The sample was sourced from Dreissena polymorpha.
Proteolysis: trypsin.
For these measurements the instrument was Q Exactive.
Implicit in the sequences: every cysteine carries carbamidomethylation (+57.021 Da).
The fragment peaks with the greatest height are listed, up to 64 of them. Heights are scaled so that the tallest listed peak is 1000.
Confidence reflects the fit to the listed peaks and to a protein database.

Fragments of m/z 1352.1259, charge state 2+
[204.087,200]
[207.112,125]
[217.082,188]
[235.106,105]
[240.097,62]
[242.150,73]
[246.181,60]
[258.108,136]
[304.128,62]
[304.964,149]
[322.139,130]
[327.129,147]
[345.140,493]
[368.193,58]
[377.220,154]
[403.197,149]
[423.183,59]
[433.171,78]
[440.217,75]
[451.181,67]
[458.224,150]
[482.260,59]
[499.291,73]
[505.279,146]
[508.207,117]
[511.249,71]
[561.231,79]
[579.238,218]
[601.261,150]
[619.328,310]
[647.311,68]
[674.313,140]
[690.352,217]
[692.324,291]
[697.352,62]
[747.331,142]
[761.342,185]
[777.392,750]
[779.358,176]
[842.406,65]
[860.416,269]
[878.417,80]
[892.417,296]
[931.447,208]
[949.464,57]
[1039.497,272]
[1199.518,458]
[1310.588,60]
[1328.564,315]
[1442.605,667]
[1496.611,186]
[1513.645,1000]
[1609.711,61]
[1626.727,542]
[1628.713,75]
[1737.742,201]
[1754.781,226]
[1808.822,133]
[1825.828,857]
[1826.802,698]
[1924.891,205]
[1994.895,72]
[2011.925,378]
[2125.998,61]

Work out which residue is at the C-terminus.
Lysine, i.e. K.

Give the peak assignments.
y2 +VK (246.181) | y3 +M (377.220) | y4 +Q (505.279) | y5 +N (619.328) | y6 +A (690.352) | y7 +S (777.392) | y8 +D (892.417) | y9 +F (1039.497) | y10 +C (1199.518) | y11 +E (1328.564) | y12 +N (1442.605) | y13 +A (1513.645) | y14 +L (1626.727) | y15 +Q (1754.781) | y16 +A (1825.828) | y17 +V (1924.891) | y18 +S (2011.925) | b2 +AY (235.106) | b3 +S (322.139) | b4 +E (451.181) | b5 +Q (579.238) | b6 +L (692.324) | b7 +S (779.358) | b8 +V (878.417) | b9 +A (949.464) | y13-NH3 (1496.611) | y14-NH3 (1609.711) | y15-NH3 (1737.742) | y18-NH3 (1994.895) | b3-H2O (304.128) | b4-H2O (433.171) | b5-H2O (561.231) | b6-H2O (674.313) | b7-H2O (761.342) | b8-H2O (860.416) | b9-H2O (931.447) | a2 (207.112) | internal SE (217.082) | internal EQ-H2O (240.097) | internal QL (242.150) | internal EQ (258.108) | internal SEQ-H2O (327.129) | internal SEQ (345.140) | internal SEQL (458.224) | internal YSEQ (508.207)

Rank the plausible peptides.
AYSEQLSVAQLANECFDSANQMVK (confidence 99%)

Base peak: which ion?
That's y13 at m/z 1513.645, in other words the last 13 residues (ANECFDSANQMVK), charge 1+.

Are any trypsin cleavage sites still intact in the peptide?
It has none.